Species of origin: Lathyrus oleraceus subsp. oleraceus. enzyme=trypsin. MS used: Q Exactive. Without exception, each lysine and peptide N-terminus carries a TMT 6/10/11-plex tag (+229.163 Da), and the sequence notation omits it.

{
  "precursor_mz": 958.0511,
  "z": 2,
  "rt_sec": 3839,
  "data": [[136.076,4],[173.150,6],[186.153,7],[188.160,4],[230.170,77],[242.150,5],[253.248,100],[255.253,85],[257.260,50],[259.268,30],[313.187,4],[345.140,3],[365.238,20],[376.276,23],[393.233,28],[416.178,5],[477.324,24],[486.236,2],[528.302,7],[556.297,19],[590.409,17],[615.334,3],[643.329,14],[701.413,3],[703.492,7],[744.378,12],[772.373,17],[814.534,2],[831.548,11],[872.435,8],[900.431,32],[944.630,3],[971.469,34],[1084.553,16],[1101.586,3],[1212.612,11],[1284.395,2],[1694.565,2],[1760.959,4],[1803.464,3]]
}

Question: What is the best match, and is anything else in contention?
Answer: {"YYSEQAIQIITK": "99%"}

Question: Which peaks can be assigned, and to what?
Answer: 136.076 is imm(Y); 230.170 is whole tag; 242.150 is int. IQ; 313.187 is int. QAI; 345.140 is int. SEQ; 365.238 is a1; 376.276 is y1; 393.233 is b1; 416.178 is int. SEQA; 477.324 is y2; 528.302 is a2; 556.297 is b2; 590.409 is y3; 615.334 is a3; 643.329 is b3; 703.492 is y4; 744.378 is a4; 772.373 is b4; 831.548 is y5; 872.435 is a5; 900.431 is b5; 944.630 is y6; 971.469 is b6; 1084.553 is b7; 1212.612 is b8

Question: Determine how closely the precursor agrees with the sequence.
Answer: The theoretical m/z is 958.0507, which gives an error of +0.4 ppm.

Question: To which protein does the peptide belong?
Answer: Phosphoglucomutase, cytoplasmic (PGM1, Q9SM60, Pisum sativum), residues 66 to 77 (other genes whose proteins hold it: 1).

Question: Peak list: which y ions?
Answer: y1, y2, y3, y4, y5 and y6.